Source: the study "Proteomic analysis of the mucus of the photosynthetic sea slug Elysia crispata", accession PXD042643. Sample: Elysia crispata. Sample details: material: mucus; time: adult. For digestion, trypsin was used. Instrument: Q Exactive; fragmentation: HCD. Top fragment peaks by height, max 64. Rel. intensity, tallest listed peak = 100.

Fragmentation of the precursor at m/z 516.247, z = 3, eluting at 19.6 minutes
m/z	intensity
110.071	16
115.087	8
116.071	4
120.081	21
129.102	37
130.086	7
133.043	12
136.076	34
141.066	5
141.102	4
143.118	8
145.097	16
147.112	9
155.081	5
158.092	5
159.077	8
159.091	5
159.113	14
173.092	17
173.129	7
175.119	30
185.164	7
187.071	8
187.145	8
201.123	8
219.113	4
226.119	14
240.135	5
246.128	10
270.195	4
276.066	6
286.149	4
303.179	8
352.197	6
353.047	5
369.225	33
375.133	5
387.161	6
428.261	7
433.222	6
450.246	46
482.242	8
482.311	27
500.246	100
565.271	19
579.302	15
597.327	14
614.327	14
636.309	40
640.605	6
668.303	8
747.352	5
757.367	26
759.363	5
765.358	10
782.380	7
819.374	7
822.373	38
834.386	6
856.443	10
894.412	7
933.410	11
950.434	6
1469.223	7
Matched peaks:
175.119,y1 +R
303.179,y2 +Q
450.246,y3 +F
565.271,y4 +D
636.309,y5 +A
765.358,y6 +E
822.373,y7 +G
950.434,y8 +Q
270.195,b2 +IR
500.246,b4 +DD
782.380,b7 +PQG
158.092,y1-17
286.149,y2-17
433.222,y3-17
933.410,y8-17
159.077,int(GE-28)
187.071,int(GE)
226.119,int(PQ)
387.161,int(RDD)
120.081,imm. F
Likeliest peptide: IRDDPQGEADFQR
ID confidence: high, 99%
PTMs: none
Molecular formula: C64H99N21O24
Share of listed intensity explained: 45%
Bonds covered: 10 of 12
Source protein: F-actin cross-linking protein (RRG08_054360, A0AAE1B499)
Protein positions: 833-845
Protein's organism: Elysia crispata
Residues whose order the peaks leave open: I1-R2